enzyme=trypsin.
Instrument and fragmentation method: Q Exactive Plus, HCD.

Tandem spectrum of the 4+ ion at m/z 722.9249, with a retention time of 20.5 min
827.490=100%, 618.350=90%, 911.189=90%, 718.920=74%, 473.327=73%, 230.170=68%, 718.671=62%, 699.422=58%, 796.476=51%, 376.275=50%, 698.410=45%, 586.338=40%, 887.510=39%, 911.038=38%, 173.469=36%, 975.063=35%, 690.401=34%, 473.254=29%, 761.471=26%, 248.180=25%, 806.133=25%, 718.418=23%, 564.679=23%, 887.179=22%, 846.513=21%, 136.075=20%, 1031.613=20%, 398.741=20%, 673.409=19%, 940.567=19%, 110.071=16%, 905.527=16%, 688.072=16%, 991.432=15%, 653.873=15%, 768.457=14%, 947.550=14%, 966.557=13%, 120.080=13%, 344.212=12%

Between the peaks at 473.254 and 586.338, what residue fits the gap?
Gap of 113.084 observed, consistent with residue mass 113.084 for leucine or isoleucine (L/I).

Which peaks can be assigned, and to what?
y1+	376.275
y2+	473.327
y5+	796.476
y5++	398.741
y9++	618.350
y11++	846.513
y11+++	564.679
y12++	911.038
y13++	975.063
y14++	1031.613
y14+++	688.072
y16+++	768.457
b1+	344.212
b2+	473.254
b3+	586.338
b4+	699.422
b5+	827.490
b6+	940.567
b14+++	698.410
b17+++	806.133
y13-NH3++	966.557
p-H2O++++	718.418
p-NH3++++	718.671
intact tag	230.170
p-NH3++++ 13C	718.920

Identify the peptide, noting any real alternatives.
[+229.1629]-NEILQLQEVK[+229.1629]PGERPPEPK[+229.1629] (confident, 99%)

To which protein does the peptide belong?
Uncharacterized protein (CTHT_0010190, G0S0J0, Chaetomium thermophilum), residues 301 to 319.

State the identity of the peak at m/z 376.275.
Ion: y1+. m/z: 376.275. Corresponds to the last residue (K), charge 1+.

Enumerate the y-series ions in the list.
y1, y2, y5, y9, y11, y12, y13, y14 and y16.

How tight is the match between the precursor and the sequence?
Error -1.2 ppm vs. calculated m/z 722.9258.